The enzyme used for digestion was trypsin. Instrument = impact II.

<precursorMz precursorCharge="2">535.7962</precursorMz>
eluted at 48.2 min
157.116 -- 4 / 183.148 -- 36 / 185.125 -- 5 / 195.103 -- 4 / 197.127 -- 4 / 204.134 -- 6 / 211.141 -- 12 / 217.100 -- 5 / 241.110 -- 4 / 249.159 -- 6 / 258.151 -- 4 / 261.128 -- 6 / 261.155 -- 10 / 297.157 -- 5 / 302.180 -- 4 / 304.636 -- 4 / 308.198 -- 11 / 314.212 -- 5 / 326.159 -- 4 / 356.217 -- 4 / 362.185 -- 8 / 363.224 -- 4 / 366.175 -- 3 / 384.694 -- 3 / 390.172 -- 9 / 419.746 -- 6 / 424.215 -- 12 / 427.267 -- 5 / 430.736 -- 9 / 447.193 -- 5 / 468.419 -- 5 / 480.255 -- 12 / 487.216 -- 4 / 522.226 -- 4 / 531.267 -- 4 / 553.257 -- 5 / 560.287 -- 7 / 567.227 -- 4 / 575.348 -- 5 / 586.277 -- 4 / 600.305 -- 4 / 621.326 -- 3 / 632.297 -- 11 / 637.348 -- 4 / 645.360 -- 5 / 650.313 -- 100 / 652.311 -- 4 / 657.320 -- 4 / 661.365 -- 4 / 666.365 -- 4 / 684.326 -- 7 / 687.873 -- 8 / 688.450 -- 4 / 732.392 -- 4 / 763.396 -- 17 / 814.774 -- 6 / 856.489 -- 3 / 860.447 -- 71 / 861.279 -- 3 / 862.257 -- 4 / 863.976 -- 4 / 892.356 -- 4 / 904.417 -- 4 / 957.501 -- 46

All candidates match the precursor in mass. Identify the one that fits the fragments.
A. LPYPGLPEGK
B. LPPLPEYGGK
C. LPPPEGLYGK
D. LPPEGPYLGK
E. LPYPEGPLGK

Answer: B, LPPLPEYGGK. The number of matched b and y ions is 5 for A, 11 for B, 7 for C, 7 for D and 7 for E.

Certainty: 99%
Fragment matches: 183.148 = a2+, 204.134 = y2+, 211.141 = b2+, 261.155 = y3+, 308.198 = b3+, 424.215 = y4+, 430.736 = y8++, 553.257 = y5+, 600.305 = internal PLPEY, 632.297 = y6-H2O+, 650.313 = y6+, 657.320 = internal PLPEYG, 763.396 = y7+, 860.447 = y8+, 957.501 = y9+